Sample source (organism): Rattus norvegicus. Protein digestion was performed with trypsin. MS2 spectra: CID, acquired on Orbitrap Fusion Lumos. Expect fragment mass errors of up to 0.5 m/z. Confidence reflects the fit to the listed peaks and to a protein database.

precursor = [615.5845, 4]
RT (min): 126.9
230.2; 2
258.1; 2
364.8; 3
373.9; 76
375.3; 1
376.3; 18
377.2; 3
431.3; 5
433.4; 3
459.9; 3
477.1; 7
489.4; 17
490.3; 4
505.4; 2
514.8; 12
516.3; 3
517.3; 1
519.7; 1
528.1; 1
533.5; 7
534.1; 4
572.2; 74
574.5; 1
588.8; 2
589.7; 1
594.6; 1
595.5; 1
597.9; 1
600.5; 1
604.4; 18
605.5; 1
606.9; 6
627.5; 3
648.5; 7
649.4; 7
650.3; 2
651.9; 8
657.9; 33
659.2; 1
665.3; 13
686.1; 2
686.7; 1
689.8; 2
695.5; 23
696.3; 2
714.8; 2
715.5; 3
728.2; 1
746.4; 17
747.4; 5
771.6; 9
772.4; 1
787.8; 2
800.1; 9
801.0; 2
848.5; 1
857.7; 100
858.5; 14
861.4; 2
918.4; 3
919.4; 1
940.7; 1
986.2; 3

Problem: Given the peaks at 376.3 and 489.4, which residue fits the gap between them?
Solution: Gap 113.1: leucine or isoleucine (L/I), residue mass 113.1.

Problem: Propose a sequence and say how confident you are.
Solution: (tmt)-DSK(tmt)HEELMLGDPC(cam)LK(tmt), 99%

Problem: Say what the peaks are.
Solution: 857.7 [b11++], 373.9 [y4++], 572.2 [b11+++], 657.9 [b13+++], 695.5 [b14+++], 376.3 [y1], 604.4 [b12+++], 746.4 [y4], 489.4 [y2], 514.8 [b9+++], 800.1 [b10++], 771.6 [b9++], 747.4 [y4 M+1], 431.3 [y5++], 490.3 [y2 M+1], 918.4 [y6], 377.2 [y1 M+1], 516.3 [y7++], 459.9 [y6++], 986.2 [b13++], 714.8 [b8++], 919.4 [y6 M+1]

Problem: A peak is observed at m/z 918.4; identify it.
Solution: Ion: y6. m/z: 918.4. Corresponds to the last 6 residues (GDPCLK), charge 1+.